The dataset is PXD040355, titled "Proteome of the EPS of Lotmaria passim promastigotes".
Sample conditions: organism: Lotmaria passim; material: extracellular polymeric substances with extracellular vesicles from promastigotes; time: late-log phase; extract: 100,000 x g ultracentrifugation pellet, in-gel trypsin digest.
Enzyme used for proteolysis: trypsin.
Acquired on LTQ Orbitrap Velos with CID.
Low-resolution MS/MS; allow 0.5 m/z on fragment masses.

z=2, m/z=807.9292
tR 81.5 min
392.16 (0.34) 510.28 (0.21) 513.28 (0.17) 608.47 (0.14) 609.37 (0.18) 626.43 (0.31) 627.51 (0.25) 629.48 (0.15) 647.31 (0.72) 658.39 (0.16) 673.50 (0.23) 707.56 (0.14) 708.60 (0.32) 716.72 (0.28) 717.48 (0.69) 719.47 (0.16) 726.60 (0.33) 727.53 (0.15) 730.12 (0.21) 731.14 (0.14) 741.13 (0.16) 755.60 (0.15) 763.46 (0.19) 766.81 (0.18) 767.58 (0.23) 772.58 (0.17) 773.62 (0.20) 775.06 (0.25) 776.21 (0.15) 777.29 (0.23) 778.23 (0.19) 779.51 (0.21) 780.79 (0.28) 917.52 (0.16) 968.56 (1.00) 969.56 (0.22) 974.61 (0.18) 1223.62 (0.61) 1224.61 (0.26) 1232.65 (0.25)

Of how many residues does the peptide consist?
15 residues.

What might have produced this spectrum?
GVIIGEENRPGTPIY
Posterior probability: 99%

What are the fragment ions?
- b9, 968.56
- y6, 647.31
- b14(2+), 717.48
- b12, 1223.62
- y3, 392.16
- b12+i, 1224.61
- y11, 1232.65
- y12(2+), 673.50
- b9+i, 969.56
- y14(2+), 779.51
- y13(2+), 730.12
- y8, 917.52